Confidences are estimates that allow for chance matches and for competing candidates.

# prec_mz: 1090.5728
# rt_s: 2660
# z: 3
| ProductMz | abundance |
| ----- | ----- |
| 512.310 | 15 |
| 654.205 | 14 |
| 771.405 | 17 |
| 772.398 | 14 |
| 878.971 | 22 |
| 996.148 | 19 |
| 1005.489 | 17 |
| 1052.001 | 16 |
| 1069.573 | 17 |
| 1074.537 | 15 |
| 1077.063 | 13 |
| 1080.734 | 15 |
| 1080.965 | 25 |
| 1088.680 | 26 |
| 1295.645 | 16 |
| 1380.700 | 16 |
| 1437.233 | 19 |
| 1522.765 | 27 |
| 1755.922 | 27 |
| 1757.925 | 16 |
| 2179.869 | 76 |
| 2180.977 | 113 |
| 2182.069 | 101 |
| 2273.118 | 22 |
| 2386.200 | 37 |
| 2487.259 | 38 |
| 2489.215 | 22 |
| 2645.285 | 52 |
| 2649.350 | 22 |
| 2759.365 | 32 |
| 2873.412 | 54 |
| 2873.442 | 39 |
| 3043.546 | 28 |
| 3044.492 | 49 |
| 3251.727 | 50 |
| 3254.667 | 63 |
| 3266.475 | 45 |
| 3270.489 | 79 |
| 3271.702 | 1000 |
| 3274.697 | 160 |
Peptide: IIGIDLGTTNSC(+57.02)VAVM(+15.99)EGKDPVVIPNAEGKR, 90%
Elemental formula: C139H237N39O47S2
Mass error: +5.2 ppm
Backbone bonds with an ion: 8 of 30
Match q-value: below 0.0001
Source protein: Chaperone protein DnaK (dnaK, A0A3M7LBM4)
Measured neutral mass: 3268.697 Da
Residues whose order the peaks leave open: G3-I4, G7-T8, T9-V15, M16-V23, P25-R31
What each peak is: y27+ 2873.412, y25+ 2645.285, y23+ 2487.259, b23+ 2386.200, y29+ 3043.546, y16+ 1755.922, y27++ 1437.233, y7+ 771.405, b5+ 512.310

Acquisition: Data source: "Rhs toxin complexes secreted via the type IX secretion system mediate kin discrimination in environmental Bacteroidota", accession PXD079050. The sample was obtained from Chryseobacterium nematophagum. The sample: material: culture supernatant (secreted proteins); time: overnight culture; extract: TCA precipitation. Digestion: trypsin. The instrument was timsTOF HT.